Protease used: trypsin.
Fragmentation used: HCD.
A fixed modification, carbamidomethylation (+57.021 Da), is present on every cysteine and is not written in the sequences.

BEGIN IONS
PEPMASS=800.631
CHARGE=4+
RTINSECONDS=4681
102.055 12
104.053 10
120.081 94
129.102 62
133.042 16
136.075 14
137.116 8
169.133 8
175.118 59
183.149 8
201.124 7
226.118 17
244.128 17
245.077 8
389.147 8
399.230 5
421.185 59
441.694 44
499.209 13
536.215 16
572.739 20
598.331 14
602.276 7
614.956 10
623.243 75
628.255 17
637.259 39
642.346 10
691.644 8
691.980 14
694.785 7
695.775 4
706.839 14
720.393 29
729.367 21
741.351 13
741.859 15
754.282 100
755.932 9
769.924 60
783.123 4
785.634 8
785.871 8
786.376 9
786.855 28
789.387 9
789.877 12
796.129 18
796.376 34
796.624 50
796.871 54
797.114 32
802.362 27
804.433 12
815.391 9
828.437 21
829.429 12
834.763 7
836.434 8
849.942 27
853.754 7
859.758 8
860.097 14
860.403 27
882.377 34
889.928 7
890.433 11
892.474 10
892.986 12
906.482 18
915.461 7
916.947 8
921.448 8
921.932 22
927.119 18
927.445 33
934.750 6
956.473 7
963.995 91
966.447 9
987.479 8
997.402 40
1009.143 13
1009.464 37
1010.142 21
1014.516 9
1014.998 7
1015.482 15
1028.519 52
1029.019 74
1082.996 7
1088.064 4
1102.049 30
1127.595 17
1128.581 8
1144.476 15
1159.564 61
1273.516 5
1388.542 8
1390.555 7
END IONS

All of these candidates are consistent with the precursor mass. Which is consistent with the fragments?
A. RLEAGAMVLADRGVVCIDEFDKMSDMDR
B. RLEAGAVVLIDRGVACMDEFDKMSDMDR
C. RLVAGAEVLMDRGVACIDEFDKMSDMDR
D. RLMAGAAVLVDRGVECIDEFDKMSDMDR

A.

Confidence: high, 99%
Assigned peaks:
y1	175.118
y3	421.185
y4	536.215
y5	623.243
y6	754.282
y7	882.377
y7++	441.694
y8	997.402
y8++	499.209
y9	1144.476
y9++	572.739
y10	1273.516
y10++	637.259
y11	1388.542
y17+++	691.644
b3	399.230
b6	598.331
b7	729.367
b8	828.437
b11	1127.595
b12++	642.346
b14++	720.393
b15++	769.924
b16++	849.942
b17++	906.482
b18++	963.995
b19++	1028.519
b20++	1102.049
b21++	1159.564
b23+++	859.758
b25+++	927.119
b27+++	1009.143
y10-H2O++	628.255
p-H2O++++	796.129
p-NH3++++	796.376
internal-DK	244.128
internal-DE	245.077
internal-CID	389.147
imm. E	102.055
imm. M	104.053
imm. F	120.081
imm. C(cam)	133.042
y17+++ 13C	691.980
p-NH3++++ 13C	796.624
p-NH3++++ 13C2	796.871
b23+++ 13C	860.097
b25+++ 13C	927.445
b19++ 13C	1029.019